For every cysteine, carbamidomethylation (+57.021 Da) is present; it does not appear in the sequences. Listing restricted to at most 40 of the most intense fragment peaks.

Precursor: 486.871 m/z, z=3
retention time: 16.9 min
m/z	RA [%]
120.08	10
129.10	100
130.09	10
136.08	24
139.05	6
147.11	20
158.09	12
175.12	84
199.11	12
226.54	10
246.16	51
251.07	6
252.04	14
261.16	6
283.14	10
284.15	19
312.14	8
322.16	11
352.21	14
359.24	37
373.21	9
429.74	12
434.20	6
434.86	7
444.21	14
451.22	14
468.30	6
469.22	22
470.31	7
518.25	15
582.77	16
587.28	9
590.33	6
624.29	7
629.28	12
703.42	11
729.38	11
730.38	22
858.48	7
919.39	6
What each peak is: {"175.12": "y1 +R", "246.16": "y2 +A", "587.28": "y5 +PED", "518.25": "y8^2 +ERY", "582.77": "y9^2 +E", "158.09": "y1-NH3", "136.08": "imm(Y)"}
Proposed peptide: M(ox)M(ox)EERYPEDAR, probability 99%
Modified residues: oxidation on M1 and oxidation on M2; Formula: C58H91N17O23S2; Bond coverage: 5 of 10; Protein: Haloacid dehalogenase superfamily enzyme, subfamily IA (Ferpe_0148, H9U9V8); Location: 65-75; Residues the ladder does not order: E4-Y6, P7-D9

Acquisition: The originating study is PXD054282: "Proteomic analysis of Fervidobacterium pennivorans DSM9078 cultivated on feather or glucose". Species sampled: Fervidobacterium pennivorans DSM 9078. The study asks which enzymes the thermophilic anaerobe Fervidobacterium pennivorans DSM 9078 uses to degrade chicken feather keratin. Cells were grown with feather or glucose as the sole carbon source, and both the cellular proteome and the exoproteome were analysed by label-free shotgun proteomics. Sample details: strain: DSM 9078; genome: CP003260. The enzyme used for digestion was trypsin. Acquisition instrument: Orbitrap Exploris 480.